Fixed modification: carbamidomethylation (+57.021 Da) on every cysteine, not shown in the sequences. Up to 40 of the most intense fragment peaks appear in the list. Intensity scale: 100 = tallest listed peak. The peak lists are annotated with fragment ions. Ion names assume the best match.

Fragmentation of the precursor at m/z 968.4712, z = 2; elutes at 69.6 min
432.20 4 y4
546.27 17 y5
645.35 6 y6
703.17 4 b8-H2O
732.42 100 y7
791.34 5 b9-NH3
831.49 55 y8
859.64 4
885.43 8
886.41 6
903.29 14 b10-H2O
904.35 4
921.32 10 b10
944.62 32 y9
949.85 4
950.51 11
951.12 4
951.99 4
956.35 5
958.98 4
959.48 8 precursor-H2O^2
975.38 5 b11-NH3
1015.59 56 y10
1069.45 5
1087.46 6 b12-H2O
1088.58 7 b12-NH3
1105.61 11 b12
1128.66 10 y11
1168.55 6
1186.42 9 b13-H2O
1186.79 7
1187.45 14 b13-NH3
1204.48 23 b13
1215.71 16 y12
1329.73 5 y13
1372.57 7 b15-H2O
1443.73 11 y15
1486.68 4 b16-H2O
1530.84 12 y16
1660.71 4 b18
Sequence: CGSTSGGNSIAIVSVNGVEK
Confidence: near certain
Alternative assignments: -
Modified residues: only the fixed ones; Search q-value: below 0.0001; Protein: Gfo/Idh/MocA-like oxidoreductase N-terminal domain-containing protein (AB1Y20_012097, A0AB34IR29); Residues: 323-342; Protein's organism: Prymnesium parvum; Precursor neutral mass: 1934.928 Da

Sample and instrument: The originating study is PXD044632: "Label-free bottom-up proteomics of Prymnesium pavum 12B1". Sample origin: Prymnesium parvum. Sample details: strain: 12B1; material: lyophilized cell pellet; extract: tryptic peptides (urea/SDS lysate). Proteins were digested with trypsin. Acquired on Orbitrap Fusion with CID. The fragment scans are low resolution (about ±0.5 m/z).